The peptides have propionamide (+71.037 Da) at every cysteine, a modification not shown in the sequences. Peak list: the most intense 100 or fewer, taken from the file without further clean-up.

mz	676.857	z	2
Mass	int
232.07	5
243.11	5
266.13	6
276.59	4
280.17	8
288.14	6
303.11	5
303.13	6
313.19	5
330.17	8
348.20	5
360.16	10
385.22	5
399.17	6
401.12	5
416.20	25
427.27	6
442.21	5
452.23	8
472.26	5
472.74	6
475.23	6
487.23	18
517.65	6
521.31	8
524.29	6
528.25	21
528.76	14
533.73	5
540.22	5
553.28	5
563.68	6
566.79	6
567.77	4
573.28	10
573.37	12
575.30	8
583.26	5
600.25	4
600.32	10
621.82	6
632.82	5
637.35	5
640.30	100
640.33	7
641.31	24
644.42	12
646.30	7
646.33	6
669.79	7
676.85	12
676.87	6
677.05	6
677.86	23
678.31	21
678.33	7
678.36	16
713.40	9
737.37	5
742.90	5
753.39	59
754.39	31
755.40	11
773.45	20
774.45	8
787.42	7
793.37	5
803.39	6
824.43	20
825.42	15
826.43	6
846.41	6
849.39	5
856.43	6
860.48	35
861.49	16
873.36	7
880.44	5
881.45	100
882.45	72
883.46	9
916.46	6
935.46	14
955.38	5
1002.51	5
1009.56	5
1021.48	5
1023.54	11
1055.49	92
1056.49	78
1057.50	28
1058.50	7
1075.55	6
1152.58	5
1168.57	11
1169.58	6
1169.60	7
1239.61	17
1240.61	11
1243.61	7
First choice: IAICGAISTYNR
Confidence: 99%
Modifications: only the fixed ones
Theoretical neutral mass: 1351.6918 Da
From protein: Prostaglandin reductase 1 (PTGR1, Q14914)
Organism: Homo sapiens
Neutral mass: 1351.699 Da
Assignments:
mz,ion
452.23,y3
553.28,y4
640.30,y5
753.39,y6
824.43,y7
881.45,y8
1055.49,y9
528.25,y9++
1168.57,y10
1239.61,y11
472.26,b4
600.32,b6
713.40,b7
676.85,parent++
232.07,CG internal
288.14,IC internal
303.11,CGA internal
416.20,AICG internal
641.31,y5 M+1
754.39,y6 M+1
882.45,y8 M+1
883.46,y8 M+2
1056.49,y9 M+1
1057.50,y9 M+2
1058.50,y9 M+3
1169.58,y10 M+1
1240.61,y11 M+1

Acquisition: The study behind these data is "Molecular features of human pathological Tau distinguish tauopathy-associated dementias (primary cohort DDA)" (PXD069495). Derived from Homo sapiens. Sample details: material: cerebral cortex; clinical group: chronic traumatic encephalopathy; extract: sarkosyl-insoluble fraction. The peptides result from digestion with trypsin. Run on timsTOF Pro.